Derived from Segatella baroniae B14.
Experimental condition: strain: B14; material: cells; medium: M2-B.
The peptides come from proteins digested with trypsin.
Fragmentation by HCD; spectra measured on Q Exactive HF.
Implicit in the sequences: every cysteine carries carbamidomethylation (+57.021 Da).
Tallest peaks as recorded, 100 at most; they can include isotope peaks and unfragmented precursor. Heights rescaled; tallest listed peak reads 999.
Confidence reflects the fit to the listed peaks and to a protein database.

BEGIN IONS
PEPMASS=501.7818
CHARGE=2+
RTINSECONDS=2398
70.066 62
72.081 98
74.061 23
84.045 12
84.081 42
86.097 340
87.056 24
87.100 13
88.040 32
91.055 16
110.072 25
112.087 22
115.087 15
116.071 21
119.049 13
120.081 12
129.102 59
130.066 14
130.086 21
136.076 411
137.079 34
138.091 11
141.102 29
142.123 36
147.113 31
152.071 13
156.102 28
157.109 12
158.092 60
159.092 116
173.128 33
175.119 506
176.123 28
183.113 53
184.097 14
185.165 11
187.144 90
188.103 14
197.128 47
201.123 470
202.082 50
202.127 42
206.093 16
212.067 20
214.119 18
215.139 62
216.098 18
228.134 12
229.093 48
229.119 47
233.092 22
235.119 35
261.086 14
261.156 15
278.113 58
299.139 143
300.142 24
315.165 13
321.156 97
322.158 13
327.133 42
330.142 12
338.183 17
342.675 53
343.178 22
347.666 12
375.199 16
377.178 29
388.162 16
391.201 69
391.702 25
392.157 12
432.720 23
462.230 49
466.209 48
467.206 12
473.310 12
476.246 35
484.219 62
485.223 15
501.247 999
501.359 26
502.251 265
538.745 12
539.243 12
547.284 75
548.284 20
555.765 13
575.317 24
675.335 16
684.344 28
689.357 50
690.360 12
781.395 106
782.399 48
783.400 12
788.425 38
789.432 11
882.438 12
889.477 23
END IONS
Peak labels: Imm-V (72.081), Imm-T (74.061), Imm-K-NH3 (84.081), Imm-L/I (86.097), Imm-N (87.056), Imm-L/I 13C (87.100), y1-H2O (129.102), y1-NH3 (130.086), y1 (147.113), a2 (187.144), b2-H2O (197.128), b2 (215.139), y2 (261.156), TVN internal (315.165), y3 (375.199), y4 (462.230), y5 (575.317), y6 (689.357), y6 13C (690.360), y7 (788.425), y7 13C (789.432), y8 (889.477)
Matches:
* ITVNISNNK [0.99]
PTMs: none
Elemental formula: C42H75N13O15
Share of listed intensity explained: 18%
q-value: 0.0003
Measured neutral mass: 1001.549 Da
Order not shown by the fragments: none
Another precursor seems to contribute: DLYNNTPHAVSDR, 3+, precursor 501.24. Ions: y1 (175.119), b2 (229.119), y3 (377.178), y4 (476.246), y5 (547.284), y6 (684.344), y7 (781.395), y8 (882.438)